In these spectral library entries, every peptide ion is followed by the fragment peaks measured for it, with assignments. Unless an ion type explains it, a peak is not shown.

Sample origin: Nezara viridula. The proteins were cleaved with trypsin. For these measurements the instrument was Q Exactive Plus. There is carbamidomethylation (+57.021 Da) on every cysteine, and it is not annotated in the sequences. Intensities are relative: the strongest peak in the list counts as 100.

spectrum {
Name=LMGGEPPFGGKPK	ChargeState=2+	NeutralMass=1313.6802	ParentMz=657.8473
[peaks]
ion 827.478: 100 "y8"
ion 1070.561: 53 "y11"
ion 217.136: 51 "a2"
ion 414.241: 40 "y8^2"
ion 584.320: 30 "PPFGGK internal"
ion 245.131: 18 "b2"
ion 730.418: 14 "y7"
ion 129.102: 13 "y1-18"
ion 460.222: 12 "a5"
ion 375.133: 12 "MGGE internal"
ion 244.091: 11 "GGE internal"
ion 601.307: 10 "y12^2"
ion 244.165: 10 "y2"
ion 535.784: 9 "y11^2"
ion 147.112: 7 "y1"
ion 486.302: 7 "y5"
ion 633.371: 6 "y6"
ion 488.213: 6 "b5"
ion 246.090: 6 "MGG internal"
ion 302.154: 3 "b3"
ion 115.050: 3 "GG internal"
ion 1013.534: 3 "y10"
ion 130.086: 3 "y1-17"
ion 359.174: 2 "b4"
ion 104.053: 2 "imm. M"
ion 487.263: 2 "PFGGK internal"
ion 187.072: 2 "GE internal"
}
Estimated confidence: high, 99%

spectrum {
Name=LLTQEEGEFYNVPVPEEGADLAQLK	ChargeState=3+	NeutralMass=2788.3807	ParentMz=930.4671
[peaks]
ion 1170.598: 100 "y11"
ion 585.803: 100 "y11^2"
ion 1366.721: 75 "y13"
ion 1423.675: 24 "b12"
ion 227.102: 24 "PE internal"
ion 1047.498: 23 "b9"
ion 815.460: 20 "y8"
ion 944.502: 19 "y9"
ion 278.114: 16 "YN internal"
ion 197.128: 16 "VP internal"
ion 1324.602: 16 "b11"
ion 356.143: 12 "PEE internal"
ion 683.865: 12 "y13^2"
ion 572.378: 12 "y5"
ion 900.429: 11 "b8"
ion 1210.557: 11 "b10"
ion 459.294: 10 "y4"
ion 199.107: 9 "PE-28 internal"
ion 1269.676: 8 "y12"
ion 425.182: 8 "FYN internal"
ion 199.180: 7 "a2"
ion 714.366: 7 "b6"
ion 1029.488: 7 "b9-18"
ion 567.314: 7 "b5-18"
ion 227.174: 6 "b2"
ion 1307.593: 5 "b11-17"
ion 687.399: 5 "y6"
ion 576.796: 3 "y11-18^2"
ion 1405.650: 3 "b12-18"
ion 201.123: 3 "DL-28 internal"
ion 882.419: 3 "b8-18"
ion 1030.475: 3 "b9-17"
ion 229.117: 3 "DL internal"
ion 388.254: 3 "y3"
ion 311.138: 2 "FY internal"
ion 883.396: 2 "b8-17"
ion 568.304: 2 "b5-17"
ion 585.318: 2 "b5"
ion 1152.582: 2 "y11-18"
ion 1153.570: 2 "y11-17"
}
Estimated confidence: high, 99%

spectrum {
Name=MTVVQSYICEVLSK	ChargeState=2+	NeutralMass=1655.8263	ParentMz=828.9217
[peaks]
ion 314.152: 100 "b3-18"
ion 1098.547: 89 "y9"
ion 215.084: 70 "b2-18"
ion 1226.606: 66 "y10"
ion 332.164: 50 "b3"
ion 1325.674: 50 "y11"
ion 1011.514: 35 "y8"
ion 233.095: 30 "b2"
ion 1209.583: 27 "y10-17"
ion 735.365: 26 "y6"
ion 848.444: 26 "y7"
ion 234.145: 24 "y2"
ion 431.232: 20 "b4"
ion 403.237: 20 "a4"
ion 446.297: 19 "y4"
ion 228.134: 18 "VQ internal"
ion 205.100: 17 "a2"
ion 347.228: 16 "y3"
ion 201.123: 15 "TV internal"
ion 1293.570: 8 "b11-17"
ion 502.232: 7 "ICEV internal"
ion 575.334: 6 "y5"
ion 171.149: 6 "VV-28 internal"
ion 173.128: 5 "TV-28 internal"
ion 199.144: 5 "VV internal"
ion 327.201: 5 "VVQ internal"
ion 136.074: 4 "imm. Y"
}
Estimated confidence: high, 99%

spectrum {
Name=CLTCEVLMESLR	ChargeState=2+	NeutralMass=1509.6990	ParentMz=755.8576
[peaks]
ion 246.126: 100 "a2"
ion 1237.587: 79 "y10"
ion 748.401: 48 "y6"
ion 1136.545: 45 "y9"
ion 847.467: 36 "y7"
ion 976.512: 32 "y8"
ion 635.318: 32 "y5"
ion 274.122: 28 "b2"
ion 375.169: 24 "b3"
ion 504.277: 17 "y4"
ion 375.234: 14 "y3"
ion 175.118: 10 "y1"
ion 290.080: 6 "CE internal"
ion 133.043: 6 "a1"
ion 391.126: 6 "TCE internal"
ion 262.084: 6 "TC internal"
ion 357.156: 6 "b3-18"
ion 183.112: 5 "SL-18 internal"
ion 215.139: 4 "LT internal"
ion 213.159: 4 "VL internal"
ion 288.203: 4 "y2"
ion 389.146: 4 "CEV internal"
ion 201.123: 4 "SL internal"
ion 560.265: 4 "y9-17^2"
ion 185.164: 3 "VL-28 internal"
}
Estimated confidence: high, 99%

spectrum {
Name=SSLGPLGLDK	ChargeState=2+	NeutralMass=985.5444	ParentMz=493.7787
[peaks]
ion 86.097: 100 "imm. L/I"
ion 699.403: 31 "y7"
ion 129.102: 31 "y1-18"
ion 642.381: 13 "y6"
ion 84.081: 12 "imm. K-17"
ion 147.076: 10 "a2"
ion 175.071: 10 "b2"
ion 173.128: 9 "SL-28 internal"
ion 812.488: 8 "y8"
ion 70.066: 8 "imm. P"
ion 270.144: 8 "b3-18"
ion 321.694: 8 "y6^2"
ion 432.245: 7 "y4"
ion 201.123: 5 "SL internal"
ion 147.113: 4 "y1"
ion 262.140: 3 "y2"
ion 240.133: 3 "SLG-18 internal"
ion 171.113: 2 "LG internal"
ion 258.144: 2 "SLG internal"
ion 286.138: 2 "GLD internal"
ion 545.329: 2 "y5"
ion 406.748: 2 "y8^2"
ion 375.223: 2 "y3"
ion 268.165: 2 "LGP internal"
ion 496.277: 2 "PLGLD internal"
ion 345.174: 2 "b4"
ion 130.086: 2 "y1-17"
ion 681.390: 2 "y7-18"
ion 157.061: 1 "b2-18"
}
Estimated confidence: high, 99%

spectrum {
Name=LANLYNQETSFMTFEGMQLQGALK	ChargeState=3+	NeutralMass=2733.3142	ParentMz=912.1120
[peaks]
ion 945.514: 100 "y9"
ion 1074.559: 60 "y10"
ion 299.170: 41 "b3"
ion 388.256: 41 "y4"
ion 1221.633: 35 "y11"
ion 629.393: 30 "y6"
ion 757.451: 28 "y7"
ion 1322.666: 23 "y12"
ion 516.312: 23 "y5"
ion 260.196: 19 "y2"
ion 1116.533: 10 "b10-18"
ion 888.496: 10 "y8"
ion 499.288: 9 "y5-17"
ion 740.428: 9 "y7-17"
ion 412.254: 8 "b4"
ion 384.258: 8 "a4"
ion 817.421: 7 "b7"
ion 372.150: 6 "NQE internal"
}
Estimated confidence: high, 99%